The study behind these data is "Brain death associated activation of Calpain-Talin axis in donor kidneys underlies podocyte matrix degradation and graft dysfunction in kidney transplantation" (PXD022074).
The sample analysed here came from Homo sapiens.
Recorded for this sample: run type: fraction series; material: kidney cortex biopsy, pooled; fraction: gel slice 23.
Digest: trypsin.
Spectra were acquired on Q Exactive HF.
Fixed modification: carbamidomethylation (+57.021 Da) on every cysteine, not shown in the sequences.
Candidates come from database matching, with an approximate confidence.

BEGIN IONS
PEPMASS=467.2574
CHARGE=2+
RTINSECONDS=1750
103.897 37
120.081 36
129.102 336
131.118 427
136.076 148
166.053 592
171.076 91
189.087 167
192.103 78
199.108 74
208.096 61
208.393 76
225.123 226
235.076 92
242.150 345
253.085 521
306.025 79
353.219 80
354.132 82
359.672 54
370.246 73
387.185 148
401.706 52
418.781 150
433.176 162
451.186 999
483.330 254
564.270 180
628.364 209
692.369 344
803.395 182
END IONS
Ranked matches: {"LQKLPTSM(ox)": 0.99}
Modifications: oxidation on M8
Molecular formula: C40H72N10O13S
Explained intensity: 75%
Bond coverage: 6 of 7
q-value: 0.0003
Protein: COX assembly mitochondrial protein homolog (CMC1, Q7Z7K0)
Organism: Homo sapiens
Stretches of unproven order: L1-Q2
Fragment annotation: [(451.186, "y4"), (166.053, "y1"), (253.085, "y2"), (242.150, "b2"), (692.369, "y6"), (483.330, "b4"), (225.123, "b2-NH3"), (628.364, "y6-CH4SO"), (803.395, "y7-NH3"), (564.270, "y5"), (189.087, "y2-CH4SO"), (433.176, "y4-H2O"), (387.185, "y4-CH4SO"), (235.076, "y2-H2O"), (354.132, "y3"), (353.219, "b3-NH3"), (199.108, "internal PT"), (370.246, "b3"), (401.706, "y7-H2O 2+")]